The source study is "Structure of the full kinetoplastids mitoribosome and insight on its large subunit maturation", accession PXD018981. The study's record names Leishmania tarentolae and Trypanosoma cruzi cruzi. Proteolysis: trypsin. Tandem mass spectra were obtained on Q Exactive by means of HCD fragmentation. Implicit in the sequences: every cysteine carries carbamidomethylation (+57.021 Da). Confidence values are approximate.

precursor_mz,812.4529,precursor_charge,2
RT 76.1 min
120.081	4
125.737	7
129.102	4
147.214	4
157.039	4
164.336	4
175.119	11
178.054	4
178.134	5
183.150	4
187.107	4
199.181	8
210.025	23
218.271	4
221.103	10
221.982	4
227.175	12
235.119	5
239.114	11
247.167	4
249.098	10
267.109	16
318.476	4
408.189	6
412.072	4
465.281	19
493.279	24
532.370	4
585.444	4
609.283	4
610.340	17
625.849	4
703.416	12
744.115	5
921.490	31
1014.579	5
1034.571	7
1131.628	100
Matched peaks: 175.119 is y1 +R; 610.340 is y6; 921.490 is y9 +PVD; 1034.571 is y10 +L; 1131.628 is y11 +P; 227.175 is b2 +LL; 493.279 is b4 +EH; 703.416 is b6 +PL; 625.849 is y12-18^2; 199.181 is a2; 465.281 is a4; 235.119 is HP internal; 239.114 is EH-28 internal; 249.098 is EH-18 internal; 267.109 is EH internal
Proposed peptides:
* LLEHPLPVDVAGAHR	probable
Share of listed intensity explained: 70%
Order taken from the database: E3-H4, P7-D9, V10-H14